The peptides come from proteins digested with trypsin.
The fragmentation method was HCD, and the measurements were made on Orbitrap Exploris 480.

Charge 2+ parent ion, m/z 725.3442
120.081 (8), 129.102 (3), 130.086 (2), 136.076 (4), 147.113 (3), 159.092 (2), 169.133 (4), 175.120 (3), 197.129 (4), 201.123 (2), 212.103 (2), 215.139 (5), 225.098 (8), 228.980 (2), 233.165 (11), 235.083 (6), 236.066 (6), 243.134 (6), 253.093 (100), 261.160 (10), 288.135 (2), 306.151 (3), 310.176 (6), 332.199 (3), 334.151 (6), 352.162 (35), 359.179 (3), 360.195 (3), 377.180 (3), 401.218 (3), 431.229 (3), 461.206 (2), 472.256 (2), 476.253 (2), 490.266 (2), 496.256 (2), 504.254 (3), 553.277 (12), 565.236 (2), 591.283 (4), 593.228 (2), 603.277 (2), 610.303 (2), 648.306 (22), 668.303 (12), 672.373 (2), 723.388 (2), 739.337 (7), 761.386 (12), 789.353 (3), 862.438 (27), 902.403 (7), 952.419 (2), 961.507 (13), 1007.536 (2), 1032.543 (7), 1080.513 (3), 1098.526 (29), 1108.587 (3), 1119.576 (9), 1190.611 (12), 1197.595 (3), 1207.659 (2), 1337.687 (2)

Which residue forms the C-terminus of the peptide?
Lysine, i.e. K.

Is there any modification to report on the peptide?
Yes, specifically deamidation on N8.

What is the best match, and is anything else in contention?
- DHVPVYAN[Deamidated]GWYK (very strong, 99%)

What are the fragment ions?
129.102 y1-H2O
130.086 y1-NH3
136.076 imm Y
147.113 y1
159.092 imm W
169.133 internal VP-CO
197.129 internal VP
225.098 a2
235.083 b2-H2O
253.093 b2
310.176 y2
334.151 b3-H2O
352.162 b3
431.229 internal PVYA
496.256 y3
553.277 y4
603.277 internal PVYAN[Deamidated]G
668.303 y5
739.337 y6
902.403 y7
1098.526 y9
1197.595 y10

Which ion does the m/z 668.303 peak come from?
The peak at m/z 668.303 comes from y5, that is, the last 5 residues (NGWYK), charge 1+.

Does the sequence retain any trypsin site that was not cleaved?
None were missed.